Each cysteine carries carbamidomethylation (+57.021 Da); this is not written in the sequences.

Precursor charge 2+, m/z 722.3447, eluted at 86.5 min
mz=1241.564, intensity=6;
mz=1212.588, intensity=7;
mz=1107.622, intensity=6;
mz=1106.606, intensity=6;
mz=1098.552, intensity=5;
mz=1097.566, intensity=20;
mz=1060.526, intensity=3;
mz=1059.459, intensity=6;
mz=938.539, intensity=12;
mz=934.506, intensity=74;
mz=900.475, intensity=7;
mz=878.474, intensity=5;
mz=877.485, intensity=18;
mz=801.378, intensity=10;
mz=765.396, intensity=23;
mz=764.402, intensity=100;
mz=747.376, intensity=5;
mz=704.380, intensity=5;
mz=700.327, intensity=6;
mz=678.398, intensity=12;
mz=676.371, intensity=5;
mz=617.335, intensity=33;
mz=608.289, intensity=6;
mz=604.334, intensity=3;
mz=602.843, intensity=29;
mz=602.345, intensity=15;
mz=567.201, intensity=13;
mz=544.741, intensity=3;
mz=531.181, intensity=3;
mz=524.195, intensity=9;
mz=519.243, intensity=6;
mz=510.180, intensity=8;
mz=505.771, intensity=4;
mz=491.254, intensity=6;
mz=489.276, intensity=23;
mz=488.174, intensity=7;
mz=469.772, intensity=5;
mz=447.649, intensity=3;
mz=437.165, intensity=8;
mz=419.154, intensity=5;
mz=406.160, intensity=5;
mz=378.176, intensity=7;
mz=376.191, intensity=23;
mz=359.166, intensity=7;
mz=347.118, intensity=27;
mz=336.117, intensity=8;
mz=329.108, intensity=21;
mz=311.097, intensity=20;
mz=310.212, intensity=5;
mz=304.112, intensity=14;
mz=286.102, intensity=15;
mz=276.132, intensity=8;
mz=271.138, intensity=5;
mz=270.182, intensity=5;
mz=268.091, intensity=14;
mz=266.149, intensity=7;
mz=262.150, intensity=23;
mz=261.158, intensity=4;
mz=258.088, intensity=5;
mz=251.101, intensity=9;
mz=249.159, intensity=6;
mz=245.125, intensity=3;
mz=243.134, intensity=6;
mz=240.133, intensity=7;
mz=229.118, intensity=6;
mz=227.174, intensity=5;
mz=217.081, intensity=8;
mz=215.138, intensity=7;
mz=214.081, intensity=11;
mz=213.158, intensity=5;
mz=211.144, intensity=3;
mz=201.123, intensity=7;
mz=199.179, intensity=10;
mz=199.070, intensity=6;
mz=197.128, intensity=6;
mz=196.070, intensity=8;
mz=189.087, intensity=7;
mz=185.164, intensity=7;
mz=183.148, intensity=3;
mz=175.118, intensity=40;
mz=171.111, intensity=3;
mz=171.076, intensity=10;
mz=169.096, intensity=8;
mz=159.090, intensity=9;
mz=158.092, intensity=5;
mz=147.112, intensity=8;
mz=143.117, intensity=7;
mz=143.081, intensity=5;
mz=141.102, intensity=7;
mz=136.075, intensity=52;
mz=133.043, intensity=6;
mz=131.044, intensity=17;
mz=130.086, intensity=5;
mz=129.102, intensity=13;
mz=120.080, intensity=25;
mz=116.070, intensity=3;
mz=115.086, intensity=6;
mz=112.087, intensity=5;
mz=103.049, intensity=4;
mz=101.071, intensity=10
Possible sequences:
1) [+43.0058]-STDYGIFQINSR: very likely
Modified residues: carbamylation on the N-terminus
Chemical formula: C62H94N18O22
Calculated mass: 1442.6790 Da
Mass error: -2.9 ppm
From protein: Lysozyme C (LYZ, P61626)
Location: 69-80
Residues the ladder does not order: none
Ions assigned:
ion	m/z
y6	764.40
y8	934.51
Imm-Y	136.08
y1	175.12
y5	617.34
b3	347.12
Imm-F	120.08
y2	262.15
y4	489.28
y3	376.19
b3-H2O	329.11
y9	1097.57
y7	877.49
b1	131.04
b5	567.20
b2-H2O	214.08
Imm-Q	101.07
int(FQ)	276.13
int(DYG)	336.12
b4	510.18
int(TDYG)	437.17
int(TD)	217.08
y3-NH3	359.17
y10	1212.59
int(GI-CO)	143.12
int(TD-CO)	189.09
int(TD-H2O)	199.07
y1-NH3	158.09
y6-NH3	747.38
Imm-R-NH3	112.09
int(IF)	261.16
a1	103.05
int(GI)	171.11
y2-NH3	245.13

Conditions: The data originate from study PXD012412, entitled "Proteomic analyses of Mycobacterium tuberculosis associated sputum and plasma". Organisms in this study: Mycobacterium tuberculosis and Homo sapiens. Sample details: extract: FASP tryptic digest. The protease here was trypsin. Mass spectrometer: Q Exactive. Fragmentation method: HCD.